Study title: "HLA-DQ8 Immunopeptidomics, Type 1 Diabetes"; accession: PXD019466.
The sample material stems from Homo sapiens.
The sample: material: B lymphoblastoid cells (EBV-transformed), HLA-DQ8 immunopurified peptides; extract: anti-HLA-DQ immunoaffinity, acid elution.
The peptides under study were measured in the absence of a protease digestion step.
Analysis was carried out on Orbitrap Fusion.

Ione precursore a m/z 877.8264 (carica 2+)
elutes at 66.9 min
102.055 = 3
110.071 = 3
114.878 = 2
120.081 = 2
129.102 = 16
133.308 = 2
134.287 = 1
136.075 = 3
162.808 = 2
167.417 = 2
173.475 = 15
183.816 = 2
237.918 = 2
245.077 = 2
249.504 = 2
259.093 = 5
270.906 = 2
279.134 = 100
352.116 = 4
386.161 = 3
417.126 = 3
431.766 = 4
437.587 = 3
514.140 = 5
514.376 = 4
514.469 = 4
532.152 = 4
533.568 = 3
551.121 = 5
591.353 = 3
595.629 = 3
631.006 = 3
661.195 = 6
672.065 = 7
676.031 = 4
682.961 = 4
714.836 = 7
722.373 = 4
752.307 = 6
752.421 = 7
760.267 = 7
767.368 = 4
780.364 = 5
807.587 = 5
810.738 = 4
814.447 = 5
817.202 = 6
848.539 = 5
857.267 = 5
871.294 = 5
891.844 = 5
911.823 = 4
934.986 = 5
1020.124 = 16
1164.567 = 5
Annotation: 102.055: imm(E), 136.075: imm(Y), 245.077: b2, 279.134: y2, 417.126: b4, 514.140: b5-18, 532.152: b5, 661.195: b6, 760.267: b7, 871.294: b8-18
Suggested sequence: DEDGDEVEEEAEEPY
Match probability: 90%
Chemical formula: C71H99N15O37
Theoretical neutral mass: 1753.6326 Da
Error: +3.2 ppm
Matched intensity: 40%
Backbone bonds with an ion: 6 of 14
From protein: Amyloid-beta precursor protein (APP, P05067)
Protein positions: 248-262
Species: Homo sapiens
Observed mass: 1753.638 Da
Order not fixed by the main ion series: D1-E2, D3-G4, E8-E13, P14-Y15